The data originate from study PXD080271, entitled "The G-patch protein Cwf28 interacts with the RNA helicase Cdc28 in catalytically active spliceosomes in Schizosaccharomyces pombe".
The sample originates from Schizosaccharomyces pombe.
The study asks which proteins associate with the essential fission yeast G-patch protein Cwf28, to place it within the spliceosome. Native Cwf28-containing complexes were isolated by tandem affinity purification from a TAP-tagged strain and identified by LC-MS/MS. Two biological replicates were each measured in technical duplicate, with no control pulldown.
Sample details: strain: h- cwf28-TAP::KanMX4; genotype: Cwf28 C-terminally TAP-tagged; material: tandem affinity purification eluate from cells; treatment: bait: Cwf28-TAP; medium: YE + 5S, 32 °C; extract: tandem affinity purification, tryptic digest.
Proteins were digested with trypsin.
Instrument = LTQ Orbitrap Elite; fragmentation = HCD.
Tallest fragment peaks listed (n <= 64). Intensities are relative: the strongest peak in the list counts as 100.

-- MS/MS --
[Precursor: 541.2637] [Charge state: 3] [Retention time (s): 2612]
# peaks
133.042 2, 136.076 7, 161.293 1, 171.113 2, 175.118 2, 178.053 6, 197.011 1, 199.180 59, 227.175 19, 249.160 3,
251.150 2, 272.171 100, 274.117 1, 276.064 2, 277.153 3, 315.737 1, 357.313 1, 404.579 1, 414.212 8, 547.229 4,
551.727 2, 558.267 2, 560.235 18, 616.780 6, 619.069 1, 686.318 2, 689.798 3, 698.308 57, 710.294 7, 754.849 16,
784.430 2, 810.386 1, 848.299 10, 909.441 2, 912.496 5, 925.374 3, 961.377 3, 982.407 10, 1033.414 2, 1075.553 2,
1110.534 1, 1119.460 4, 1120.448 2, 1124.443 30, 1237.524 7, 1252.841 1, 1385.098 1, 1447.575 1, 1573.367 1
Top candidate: LIYIHGSQYC[Carbamidomethyl]DPR
Reliability: confident, 99%
Alternatives: none close
Molecular formula: C72H108N20O21S | Precursor error: -1.6 ppm | Matched intensity: 81% | Bond coverage: 11 of 12 | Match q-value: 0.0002 | From protein: Pre-mRNA-splicing factor cwf3 (cwf3, Q9P7R9) | Residues: 682-694
Fragment assignments: 133.042 = C(cam) immonium, 136.076 = Y immonium, 175.118 = y1, 199.180 = a2, 227.175 = b2, 249.160 = int(IY-CO), 251.150 = int(IH), 272.171 = y2, 274.117 = y4 2+, 276.064 = int(C[Carbamidomethyl]D), 277.153 = int(IY), 414.212 = int(YIH), 547.229 = y4, 551.727 = y9-NH3 2+, 560.235 = y9 2+, 616.780 = y10 2+, 689.798 = y11-NH3 2+, 698.308 = y11 2+, 710.294 = y5, 754.849 = y12 2+, 784.430 = b7, 912.496 = b8, 925.374 = y7, 982.407 = y8, 1075.553 = b9, 1119.460 = y9